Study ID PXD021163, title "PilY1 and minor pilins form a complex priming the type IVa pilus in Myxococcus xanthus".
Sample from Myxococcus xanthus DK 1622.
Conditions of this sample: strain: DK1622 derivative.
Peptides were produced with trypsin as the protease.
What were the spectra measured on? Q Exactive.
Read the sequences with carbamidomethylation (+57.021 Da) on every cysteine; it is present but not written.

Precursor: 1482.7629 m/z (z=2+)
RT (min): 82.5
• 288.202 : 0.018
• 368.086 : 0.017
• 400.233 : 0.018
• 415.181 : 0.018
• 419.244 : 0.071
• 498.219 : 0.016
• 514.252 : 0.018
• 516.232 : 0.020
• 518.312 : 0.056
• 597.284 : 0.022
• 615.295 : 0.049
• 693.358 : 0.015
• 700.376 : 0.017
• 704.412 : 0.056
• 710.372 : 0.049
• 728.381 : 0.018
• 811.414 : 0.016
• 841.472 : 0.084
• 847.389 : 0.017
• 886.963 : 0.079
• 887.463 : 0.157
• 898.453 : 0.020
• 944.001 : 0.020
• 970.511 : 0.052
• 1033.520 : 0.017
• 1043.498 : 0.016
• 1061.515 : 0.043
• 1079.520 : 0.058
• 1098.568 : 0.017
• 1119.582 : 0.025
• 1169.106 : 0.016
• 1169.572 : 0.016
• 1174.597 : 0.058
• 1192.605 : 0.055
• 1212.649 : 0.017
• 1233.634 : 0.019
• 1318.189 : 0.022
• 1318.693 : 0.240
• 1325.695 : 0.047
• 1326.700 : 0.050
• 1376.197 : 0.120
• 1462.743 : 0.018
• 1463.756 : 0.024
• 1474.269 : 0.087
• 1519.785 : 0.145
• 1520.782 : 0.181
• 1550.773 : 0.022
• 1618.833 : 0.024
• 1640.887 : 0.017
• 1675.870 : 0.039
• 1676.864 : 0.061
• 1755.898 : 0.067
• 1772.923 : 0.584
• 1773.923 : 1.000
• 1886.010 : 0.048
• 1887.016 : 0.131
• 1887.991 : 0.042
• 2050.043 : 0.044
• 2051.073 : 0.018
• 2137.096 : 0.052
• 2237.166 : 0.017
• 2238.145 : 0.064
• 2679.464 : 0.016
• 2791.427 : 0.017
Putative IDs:
  LTN(+0.98)GIEVTSYIPGVGHNLQEHSVVMIR (prob. 45%)
Fragment matches:
y2	288.20
internal N(+0.98)GIE	415.18
y3	419.24
y4	518.31
y6	704.41
b7-H2O	710.37
b7	728.38
b8-H2O	811.41
y7	841.47
y16(2+)	886.96
y16(2+) isotope	887.46
b9-H2O	898.45
y8	970.51
b10-H2O	1061.52
b10	1079.52
y9	1098.57
b11	1192.61
y24(2+)	1318.19
y11	1325.70
y11 isotope	1326.70
y12	1462.74
y12 isotope	1463.76
precursor-NH3(2+)	1474.27
y13	1519.79
y13 isotope	1520.78
y14	1618.83
y15	1675.87
y15 isotope	1676.86
y16-NH3	1755.90
y16	1772.92
y16 isotope	1773.92
y17	1886.01
y20	2237.17